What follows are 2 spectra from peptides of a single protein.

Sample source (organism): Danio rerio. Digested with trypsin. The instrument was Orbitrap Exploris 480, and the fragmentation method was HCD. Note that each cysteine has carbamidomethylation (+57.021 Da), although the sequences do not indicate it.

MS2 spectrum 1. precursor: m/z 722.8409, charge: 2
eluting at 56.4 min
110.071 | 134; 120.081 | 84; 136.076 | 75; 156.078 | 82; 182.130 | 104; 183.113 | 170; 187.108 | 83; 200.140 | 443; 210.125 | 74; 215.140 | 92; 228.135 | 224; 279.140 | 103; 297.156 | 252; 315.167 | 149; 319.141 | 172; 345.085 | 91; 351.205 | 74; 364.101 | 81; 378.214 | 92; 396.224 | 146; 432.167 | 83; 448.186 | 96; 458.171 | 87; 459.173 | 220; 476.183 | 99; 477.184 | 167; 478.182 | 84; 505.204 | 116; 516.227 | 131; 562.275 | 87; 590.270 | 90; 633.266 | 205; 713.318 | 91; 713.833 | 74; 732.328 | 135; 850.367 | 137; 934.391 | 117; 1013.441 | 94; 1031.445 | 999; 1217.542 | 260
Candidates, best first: {"QVSVPSDVGAGEHY": "firm"}
Annotation: y_2 = 319.141, y_3 = 448.186, y_4 = 505.204, y_6 = 633.266, y_7 = 732.328, y_9 = 934.391, y_10 = 1031.445, y_10^2+ = 516.227, y_12 = 1217.542, b_2 = 228.135, b_3 = 315.167, y_10-H2O = 1013.441, b_2-H2O = 210.125, b_3-H2O = 297.156, b_4-H2O = 396.224, a_2 = 200.140, prec-H2O^2+ = 713.833, internal VS = 187.108, immonium H = 110.071, immonium Y = 136.076

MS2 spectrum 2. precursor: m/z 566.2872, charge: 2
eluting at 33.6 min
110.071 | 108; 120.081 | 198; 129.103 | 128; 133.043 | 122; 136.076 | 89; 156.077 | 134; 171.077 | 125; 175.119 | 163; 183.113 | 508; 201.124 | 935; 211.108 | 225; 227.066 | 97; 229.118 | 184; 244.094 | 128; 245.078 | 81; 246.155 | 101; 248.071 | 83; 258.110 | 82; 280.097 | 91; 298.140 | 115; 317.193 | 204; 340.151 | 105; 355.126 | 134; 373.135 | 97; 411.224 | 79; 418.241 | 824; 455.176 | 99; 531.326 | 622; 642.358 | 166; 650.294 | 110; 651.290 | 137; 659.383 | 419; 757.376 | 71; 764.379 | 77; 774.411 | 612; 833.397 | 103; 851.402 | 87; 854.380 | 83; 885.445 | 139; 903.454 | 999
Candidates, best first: {"EVEDQITAAR": "firm"}
Annotation: y_1 = 175.119, y_2 = 246.155, y_3 = 317.193, y_4 = 418.241, y_5 = 531.326, y_6 = 659.383, y_7 = 774.411, y_8 = 903.454, b_2 = 229.118, y_6-NH3 = 642.358, y_8-H2O = 885.445, b_2-H2O = 211.108, b_3-H2O = 340.151, b_4-H2O = 455.176, a_2 = 201.124, internal ED-H2O = 227.066, internal DQ = 244.094, internal ED = 245.078, internal EDQ-H2O = 355.126, internal EDQ = 373.135

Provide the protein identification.
Acta1 protein (dpp4, B5DDZ4).

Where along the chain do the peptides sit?
QVSVPSDVGAGEHY (272-285), EVEDQITAAR (583-592).

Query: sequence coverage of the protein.
The peptides include 24 of the 742 residues of the protein (3%).